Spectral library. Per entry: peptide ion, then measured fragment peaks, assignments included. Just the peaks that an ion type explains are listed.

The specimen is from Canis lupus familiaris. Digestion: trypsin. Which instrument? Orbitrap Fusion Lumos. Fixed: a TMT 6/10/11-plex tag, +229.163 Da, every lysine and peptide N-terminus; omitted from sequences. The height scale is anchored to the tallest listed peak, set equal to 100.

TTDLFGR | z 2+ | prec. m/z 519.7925
112.089 4 imm. R-NH3
120.080 21 imm. F
157.108 3 y1-H2O
158.092 12 y1-NH3
175.119 25 y1
215.114 11 y2-NH3
230.170 55 intact tag
232.140 6 y2
303.222 4 a1
331.218 7 b1
362.183 9 y3-NH3
379.209 4 y3
432.267 5 b2
475.268 3 y4-NH3
492.294 63 y4
510.789 6 precursor-H2O²⁺
547.294 100 b3
607.321 8 y5
632.385 6 a4
660.378 38 b4
708.370 8 y6
779.455 8 a5
807.447 13 b5
864.465 7 b6
Estimated confidence: high, 99%

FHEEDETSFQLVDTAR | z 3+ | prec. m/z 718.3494
102.055 8 imm. E
110.071 24 imm. H
120.081 24 imm. F
175.119 25 y1
217.082 7 internal DT
229.129 8 y2-NH3
230.170 45 intact tag
246.156 8 y2
257.652 13 b2²⁺
276.134 7 internal FQ
322.174 20 b3²⁺
347.204 40 y3
349.242 8 a1
377.239 22 b1
462.230 23 y4
486.303 10 a2
514.298 33 b2
550.249 10 b7-H2O²⁺
561.299 39 y5
615.347 6 a3
643.340 24 b3
674.384 34 y6
772.382 44 b4
785.417 16 y7-NH3
802.440 25 y7
869.399 8 b5-H2O
887.412 100 b5
949.515 20 y8
1016.454 37 b6
1036.546 17 y9
1117.496 9 b7
1137.590 12 y10
Estimated confidence: high, 99%